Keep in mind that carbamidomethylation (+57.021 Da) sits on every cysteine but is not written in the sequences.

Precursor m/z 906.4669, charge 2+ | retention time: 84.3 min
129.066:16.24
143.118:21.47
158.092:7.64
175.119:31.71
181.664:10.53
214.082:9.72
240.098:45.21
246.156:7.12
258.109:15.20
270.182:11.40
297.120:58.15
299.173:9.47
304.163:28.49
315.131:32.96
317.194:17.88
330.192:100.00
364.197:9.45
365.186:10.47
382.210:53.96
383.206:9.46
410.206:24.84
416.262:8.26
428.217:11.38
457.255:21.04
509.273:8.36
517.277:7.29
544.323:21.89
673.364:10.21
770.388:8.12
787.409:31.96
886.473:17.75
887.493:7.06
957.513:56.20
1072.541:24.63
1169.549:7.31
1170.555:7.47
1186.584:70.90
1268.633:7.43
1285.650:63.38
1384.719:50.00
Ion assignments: 158.092 = y1-NH3+; 175.119 = y1+; 240.098 = b2-H2O+; 246.156 = y2+; 258.109 = b2+; 270.182 = internal-GIV; 297.120 = b3-H2O+; 299.173 = internal-QGI; 315.131 = b3+; 317.194 = y3+; 410.206 = b4-H2O+; 416.262 = y4+; 428.217 = b4+; 509.273 = b5-H2O+; 544.323 = y5+; 673.364 = y6+; 770.388 = y7-NH3+; 787.409 = y7+; 886.473 = y8+; 957.513 = y9+; 1072.541 = y10+; 1169.549 = y11-NH3+; 1170.555 = y11-NH3+ iso1; 1186.584 = y11+; 1285.650 = y12+; 1384.719 = y13+
Best hit: EQGIVVNDAVNEQVAAR
Est. probability: 99%
Modified residues: none | Calculated monoisotopic mass: 1810.9173 Da | Error: +1.1 ppm | Share of listed intensity explained: 68% | Backbone bonds with an ion: 15 of 16 | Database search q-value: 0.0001 | Taxon: Mycobacterium tuberculosis | Neutral mass: 1810.919 Da | Order taken from the database: E1-Q2

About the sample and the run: Sample: Mycobacterium tuberculosis H37Rv. Proteins were cut into peptides with trypsin. MS instrument: Orbitrap Eclipse.